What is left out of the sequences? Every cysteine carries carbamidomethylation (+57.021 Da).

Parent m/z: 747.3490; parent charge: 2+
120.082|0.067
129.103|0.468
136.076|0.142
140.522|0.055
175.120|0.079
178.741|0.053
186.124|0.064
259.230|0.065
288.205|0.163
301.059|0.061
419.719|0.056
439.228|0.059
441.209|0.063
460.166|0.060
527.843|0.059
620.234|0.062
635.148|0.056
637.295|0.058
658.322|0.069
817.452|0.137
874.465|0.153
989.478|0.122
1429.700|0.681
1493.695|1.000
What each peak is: y1 = 175.120, y2 = 288.205, b5-CH4SO = 441.209, b6 = 620.234, y7 = 817.452, y8 = 874.465, y9 = 989.478, precursor = 1493.695
Sequence: DGGKM[+15.9949]DGTADIEIR [0.90]
Precursor error: +0.5 ppm | Backbone bonds with an ion: 5 of 13 | Protein: Phosphoheptose isomerase (lpcA, A0A157J8X1) | Protein positions: 148-161 | Stretches of unproven order: D1-M5, T8-E12

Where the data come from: Origin (species): Enterobacter cloacae. Sample conditions: strain: ATCC 23355; material: cell lysate; extract: streptavidin enrichment of click-labelled proteins. Digested with trypsin. The instrument in this experiment was Q Exactive Plus. The peak lists were processed by MaxQuant, which moves fragments of known charge to their 1+ m/z.